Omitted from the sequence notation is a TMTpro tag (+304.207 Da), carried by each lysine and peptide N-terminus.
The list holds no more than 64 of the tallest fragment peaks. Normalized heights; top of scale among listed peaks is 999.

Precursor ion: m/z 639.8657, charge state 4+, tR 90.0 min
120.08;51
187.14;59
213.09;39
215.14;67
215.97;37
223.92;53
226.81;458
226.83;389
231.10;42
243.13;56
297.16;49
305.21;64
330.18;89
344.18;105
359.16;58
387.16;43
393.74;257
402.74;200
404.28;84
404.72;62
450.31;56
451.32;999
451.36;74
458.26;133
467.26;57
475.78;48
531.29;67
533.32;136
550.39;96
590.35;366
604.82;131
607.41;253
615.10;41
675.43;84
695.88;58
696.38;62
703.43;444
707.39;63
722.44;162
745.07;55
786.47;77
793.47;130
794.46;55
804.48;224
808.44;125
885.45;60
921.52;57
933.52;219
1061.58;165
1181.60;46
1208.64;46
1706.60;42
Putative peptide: VEGITEQFVTLEIADGVK
Reliability: 99%
Molecular formula: C103[13C]14H192N22[15N]4O36 | Calculated mass: 2555.4344 Da | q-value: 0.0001 | Protein: Sec translocon accessory complex subunit YajC (yajC, Q6MKZ1) | Protein positions: 79-96 | Protein's organism: Bdellovibrio bacteriovorus | Order taken from the database: V9-I13
What each peak is:
- 120.08: imm(F)
- 187.14: IT-CO internal
- 213.09: TE-H2O internal
- 215.14: IT internal
- 231.10: TE internal
- 243.13: LE internal
- 305.21: tag ion
- 344.18: ITE internal
- 359.16: TEQ internal
- 404.28: b1
- 451.32: y1
- 533.32: b2
- 550.39: y2
- 590.35: b3
- 607.41: y3
- 675.43: a4
- 703.43: b4
- 722.44: y4
- 786.47: b5-H2O
- 793.47: y5
- 804.48: b5
- 933.52: b6
- 1061.58: b7
- 1208.64: b8

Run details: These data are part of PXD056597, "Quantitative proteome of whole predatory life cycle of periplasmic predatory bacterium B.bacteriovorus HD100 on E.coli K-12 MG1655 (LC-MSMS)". Species of origin: Bdellovibrio bacteriovorus HD100. Experimental condition: strain: HD100 and K-12 MG1655; material: cell pellet; genotype: wild type; medium: Ca/HEPES buffer. Digested with trypsin. The spectra were recorded on Orbitrap Fusion Lumos.